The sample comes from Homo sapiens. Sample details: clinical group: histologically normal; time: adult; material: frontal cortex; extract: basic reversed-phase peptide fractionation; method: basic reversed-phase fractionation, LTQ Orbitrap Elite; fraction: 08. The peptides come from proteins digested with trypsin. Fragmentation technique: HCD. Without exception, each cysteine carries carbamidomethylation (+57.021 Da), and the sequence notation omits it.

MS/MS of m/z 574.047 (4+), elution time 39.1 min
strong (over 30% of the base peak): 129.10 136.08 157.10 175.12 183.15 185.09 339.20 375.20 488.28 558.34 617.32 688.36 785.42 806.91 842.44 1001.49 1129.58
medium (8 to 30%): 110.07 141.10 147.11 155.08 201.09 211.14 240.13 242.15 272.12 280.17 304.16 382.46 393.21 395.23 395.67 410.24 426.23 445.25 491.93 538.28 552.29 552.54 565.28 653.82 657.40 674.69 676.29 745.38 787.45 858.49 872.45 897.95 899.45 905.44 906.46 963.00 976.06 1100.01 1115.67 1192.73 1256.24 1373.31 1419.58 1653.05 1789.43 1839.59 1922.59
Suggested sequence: SPSPLQAPEKEKESPAELAER
Probability correct: 99%
Molecular formula: C98H161N27O36
Theoretical neutral mass: 2292.1598 Da
Bonds covered: 17 of 20
From protein: Protein EFR3 homolog B (EFR3B, Q9Y2G0)
Residues: 214-234
Measured neutral mass: 2292.159 Da
Explained peaks: {"157.10": "a2+", "175.12": "y1+", "183.15": "PL-CO internal", "185.09": "b2+", "201.09": "AE internal", "211.14": "PL internal", "242.15": "LQ internal", "272.12": "b3+", "304.16": "y2+", "339.20": "PLQ internal", "375.20": "y3+", "393.21": "y7++", "395.23": "PSPL internal", "410.24": "PLQA internal", "426.23": "SPLQ internal", "488.28": "y4+", "538.28": "y14+++", "552.29": "y20++++", "617.32": "y5+", "674.69": "y18+++", "688.36": "y6+", "785.42": "y7+", "806.91": "y14++", "842.44": "y15++", "872.45": "y8+", "897.95": "y16-NH3++", "906.46": "y16++", "963.00": "y17++", "1001.49": "y9+", "1129.58": "y10+"}